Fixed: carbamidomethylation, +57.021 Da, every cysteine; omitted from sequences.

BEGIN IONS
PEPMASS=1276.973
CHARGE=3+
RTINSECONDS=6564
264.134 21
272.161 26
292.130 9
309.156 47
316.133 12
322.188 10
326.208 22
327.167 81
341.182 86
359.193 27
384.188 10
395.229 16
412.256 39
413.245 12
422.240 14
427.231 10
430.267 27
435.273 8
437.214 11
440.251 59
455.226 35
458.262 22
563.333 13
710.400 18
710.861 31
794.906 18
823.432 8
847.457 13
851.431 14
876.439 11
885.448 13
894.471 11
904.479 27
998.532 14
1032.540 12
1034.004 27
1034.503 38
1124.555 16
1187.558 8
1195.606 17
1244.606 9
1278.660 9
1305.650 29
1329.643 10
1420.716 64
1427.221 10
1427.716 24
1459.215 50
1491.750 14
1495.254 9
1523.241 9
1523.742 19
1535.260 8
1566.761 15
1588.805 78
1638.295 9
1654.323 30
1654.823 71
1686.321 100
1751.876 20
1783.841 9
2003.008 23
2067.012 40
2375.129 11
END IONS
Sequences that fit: {"TGLSVPAASGAPYGLLSGYPAM(+15.99)YPAPQYQGHFQLFR": "firm"}
Modified residues: oxidation on M22
Molecular formula: C178H258N44O49S
Share of listed intensity explained: 79%
Species: Homo sapiens
Order not shown by the fragments: T1-L3, P6-A8, G10-A11, P12-L16, S17-Y19, P20-M22, P26-Q27, F35-R36
Peaks accounted for: {"264.13": "internal-QY-CO", "272.16": "b3", "292.13": "internal-QY", "316.13": "internal-PAM(+15.99)", "322.19": "y2", "327.17": "internal-PAAS", "341.18": "b4-H2O", "359.19": "b4", "384.19": "internal-PAASG", "430.27": "a5", "435.27": "y3", "440.25": "b5-H2O", "455.23": "internal-PAASGA", "458.26": "b5", "563.33": "y4", "710.40": "y5", "710.86": "y11++", "794.91": "y13++", "823.43": "b10-H2O", "847.46": "y6", "876.44": "y14++", "894.47": "b11-H2O", "904.48": "y7", "1032.54": "y8", "1034.00": "y17++", "1034.50": "y17++ M+1", "1187.56": "y20++", "1195.61": "y9", "1420.72": "y11", "1427.22": "y25-CH4SO++", "1427.72": "y25-CH4SO++ M+1", "1459.22": "y25++", "1491.75": "y12", "1523.24": "y27++", "1523.74": "y27++ M+1", "1566.76": "y28++", "1588.81": "y13", "1654.32": "y31-CH4SO++", "1654.82": "y31-CH4SO++ M+1", "1686.32": "y31++", "1751.88": "y14", "2003.01": "y17-CH4SO", "2067.01": "y17"}

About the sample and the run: The sample derives from Homo sapiens. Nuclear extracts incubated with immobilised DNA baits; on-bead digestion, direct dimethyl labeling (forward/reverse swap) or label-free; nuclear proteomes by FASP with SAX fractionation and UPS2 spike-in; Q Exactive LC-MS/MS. Experimental condition: treatment: SP1 motif DNA; method: label-free; reduction/alkylation: TCEP and MMTS. The proteins had been digested by trypsin. Spectra were acquired by HCD fragmentation.